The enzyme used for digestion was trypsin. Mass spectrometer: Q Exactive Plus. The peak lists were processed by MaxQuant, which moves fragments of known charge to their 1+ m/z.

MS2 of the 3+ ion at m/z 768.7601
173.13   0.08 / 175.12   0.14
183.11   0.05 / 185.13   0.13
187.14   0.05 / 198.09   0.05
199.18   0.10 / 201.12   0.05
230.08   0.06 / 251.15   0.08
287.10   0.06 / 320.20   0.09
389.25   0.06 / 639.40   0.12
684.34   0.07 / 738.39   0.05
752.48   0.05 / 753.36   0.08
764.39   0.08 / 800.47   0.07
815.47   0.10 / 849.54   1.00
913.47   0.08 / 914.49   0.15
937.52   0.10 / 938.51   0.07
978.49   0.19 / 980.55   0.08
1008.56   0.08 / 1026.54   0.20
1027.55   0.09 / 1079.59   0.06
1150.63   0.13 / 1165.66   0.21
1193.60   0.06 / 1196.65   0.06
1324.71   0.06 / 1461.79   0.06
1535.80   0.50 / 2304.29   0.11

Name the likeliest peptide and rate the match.
LAAQYHTQLLGQMPLHITLR, 99%

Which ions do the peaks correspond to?
y(1) at 175.12; b(2) at 185.13; int(LH) at 251.15; y(5)++ at 320.20; y(3) at 389.25; y(5) at 639.40; b(6) at 684.34; y(6) at 752.48; y(7) at 849.54; b(8) at 913.47; b(9) at 1026.54; y(10) at 1165.66; b(11) at 1196.65; b(12) at 1324.71; b(14)-NH3 at 1535.80; precursor at 2304.29

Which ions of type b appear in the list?
b2, b6, b8, b9, b11 and b12.

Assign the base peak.
The ion observed at m/z 849.54 is y(7). It represents the last 7 residues (PLHITLR), charge 1+.

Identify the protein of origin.
Iron-sulfur cluster carrier protein (apbC, A0A7H8UG81), residues 301 to 320; number of other genes with the same peptide: 1.